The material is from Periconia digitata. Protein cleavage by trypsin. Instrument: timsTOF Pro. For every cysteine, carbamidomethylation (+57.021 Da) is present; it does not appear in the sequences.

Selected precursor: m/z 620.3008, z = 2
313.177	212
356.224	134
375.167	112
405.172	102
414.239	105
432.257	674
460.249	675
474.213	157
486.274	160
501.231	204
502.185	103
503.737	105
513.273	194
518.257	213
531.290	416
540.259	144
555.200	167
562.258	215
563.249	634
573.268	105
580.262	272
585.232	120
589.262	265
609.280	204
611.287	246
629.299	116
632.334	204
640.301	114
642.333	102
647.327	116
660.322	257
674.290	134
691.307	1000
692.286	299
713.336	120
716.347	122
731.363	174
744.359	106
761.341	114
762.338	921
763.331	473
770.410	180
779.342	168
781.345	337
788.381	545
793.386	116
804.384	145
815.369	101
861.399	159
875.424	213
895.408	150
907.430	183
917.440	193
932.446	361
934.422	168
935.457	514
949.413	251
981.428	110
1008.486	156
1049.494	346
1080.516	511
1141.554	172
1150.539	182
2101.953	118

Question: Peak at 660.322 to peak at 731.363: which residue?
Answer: The peaks are 71.041 apart, matching alanine (A) with residue mass 71.037.

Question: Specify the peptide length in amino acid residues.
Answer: It has 13 residues.

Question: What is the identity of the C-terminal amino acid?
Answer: A, that is, alanine.

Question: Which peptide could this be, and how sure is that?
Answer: AAFGLAEAGFNTA - firm

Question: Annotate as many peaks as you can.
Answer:
405.172 → int(EAGF)
432.257 → a5
460.249 → b5
513.273 → b6-H2O
531.290 → b6
562.258 → y6-H2O
563.249 → y6-NH3
580.262 → y6
611.287 → precursor-H2O^2
632.334 → a7
660.322 → b7
691.307 → y7-H2O
692.286 → y7-NH3
731.363 → b8
762.338 → y8-H2O
763.331 → y8-NH3
788.381 → b9
875.424 → y9-H2O
917.440 → b10-H2O
932.446 → y10-H2O
935.457 → b10
1049.494 → b11
1150.539 → b12